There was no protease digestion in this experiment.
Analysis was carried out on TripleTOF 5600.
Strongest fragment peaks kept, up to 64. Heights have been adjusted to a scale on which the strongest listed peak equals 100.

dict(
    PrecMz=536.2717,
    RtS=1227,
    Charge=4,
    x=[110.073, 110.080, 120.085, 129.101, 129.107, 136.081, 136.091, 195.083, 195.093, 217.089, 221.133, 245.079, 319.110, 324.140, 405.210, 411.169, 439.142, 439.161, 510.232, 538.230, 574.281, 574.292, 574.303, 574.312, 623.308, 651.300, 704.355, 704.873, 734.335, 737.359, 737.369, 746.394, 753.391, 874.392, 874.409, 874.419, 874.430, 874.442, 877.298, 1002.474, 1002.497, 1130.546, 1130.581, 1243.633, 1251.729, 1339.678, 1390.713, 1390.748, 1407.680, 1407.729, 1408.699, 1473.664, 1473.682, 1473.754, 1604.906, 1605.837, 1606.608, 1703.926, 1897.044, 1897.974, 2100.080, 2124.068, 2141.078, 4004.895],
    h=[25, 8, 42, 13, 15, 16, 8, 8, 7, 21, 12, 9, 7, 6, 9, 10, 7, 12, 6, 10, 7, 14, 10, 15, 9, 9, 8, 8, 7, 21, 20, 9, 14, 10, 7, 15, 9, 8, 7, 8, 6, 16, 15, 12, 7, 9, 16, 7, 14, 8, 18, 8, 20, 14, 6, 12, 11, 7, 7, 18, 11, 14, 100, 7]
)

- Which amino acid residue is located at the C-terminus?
  Residue: leucine or isoleucine (L/I).

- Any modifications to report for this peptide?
  None.

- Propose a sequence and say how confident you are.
  DEGHVLTFLKQHYGRDNL, 99%

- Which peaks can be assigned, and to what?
  y5 574.292
y6 737.359
y7 874.419
y8 1002.474
y9 1130.581
y10 1243.633
y11 1390.713
y12++ 746.394
y14 1703.926
y16 1897.974
b2 245.079
b4 439.161
b5 538.230
b6 651.300
y12-H2O 1473.754
y12-H2O++ 737.369
b7-H2O 734.335
a5 510.232
immonium H 110.073

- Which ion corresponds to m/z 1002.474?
  The signal at m/z 1002.474 corresponds to y8, namely the last 8 residues (QHYGRDNL), charge 1+.

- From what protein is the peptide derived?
  Sulfhydryl oxidase 2 (QSOX2, Q6ZRP7), residues 550 to 567.

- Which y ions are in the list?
  y5, y6, y7, y8, y9, y10, y11, y12, y14 and y16.